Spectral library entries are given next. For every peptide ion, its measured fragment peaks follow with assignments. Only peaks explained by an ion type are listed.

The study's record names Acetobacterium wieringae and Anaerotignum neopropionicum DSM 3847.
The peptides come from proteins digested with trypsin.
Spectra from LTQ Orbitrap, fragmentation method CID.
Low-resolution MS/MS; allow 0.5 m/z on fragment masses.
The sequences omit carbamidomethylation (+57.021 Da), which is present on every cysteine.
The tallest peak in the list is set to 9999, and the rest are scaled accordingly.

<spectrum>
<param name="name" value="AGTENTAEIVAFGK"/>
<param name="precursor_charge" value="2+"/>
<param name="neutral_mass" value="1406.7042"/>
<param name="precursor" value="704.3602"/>
<masses>204.02 341.03 351.22 422.38 455.27 521.39 556.44 627.15 631.32 640.46 695.43 756.28 763.36 834.41 869.57 870.31 887.19 935.51 968.49 969.61 986.40 1039.60 1049.58 1057.35 1204.38</masses>
<heights>336 619 749 1876 431 1749 1128 558 1551 559 9999 470 1236 2076 1248 476 553 1500 1261 564 778 814 1788 973 1361</heights>
<annotation>"y2+" "b4-H2O+" "y3+" "y4+" "b5-H2O+" "y5+" "b6-H2O+" "b7-H2O+" "y12-H2O++" "y12++" "p-H2O++" "b8-H2O+" "y7+" "y8+" "b9-H2O+" "b9-NH3+" "b9+" "y9+" "b10-H2O+" "b10-H2O+ iso1" "b10+" "b11-H2O+" "y10+" "b11+" "b12+"</annotation>
</spectrum>
Posterior probability: 99%

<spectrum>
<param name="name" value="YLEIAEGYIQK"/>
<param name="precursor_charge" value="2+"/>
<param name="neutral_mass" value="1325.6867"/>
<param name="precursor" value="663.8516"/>
<masses>249.15 277.02 388.33 406.20 491.31 519.09 551.43 562.18 590.22 608.36 655.05 719.39 737.36 776.30 808.37 921.42 939.39 1050.47 1052.26 1180.57</masses>
<heights>2100 2200 1560 2700 822 2137 2074 760 2303 5330 1122 3088 5404 1018 9999 6207 1922 8112 1870 2838</heights>
<annotation>"a2+" "b2+" "y3+" "b3+" "a4+" "b4+" "y4+" "a5+" "b5+" "y5+" "p-H2O++" "b6+" "y6+" "b7+" "y7+" "y8+" "b8+" "y9+" "b9+" "b10+"</annotation>
</spectrum>
Posterior probability: 99%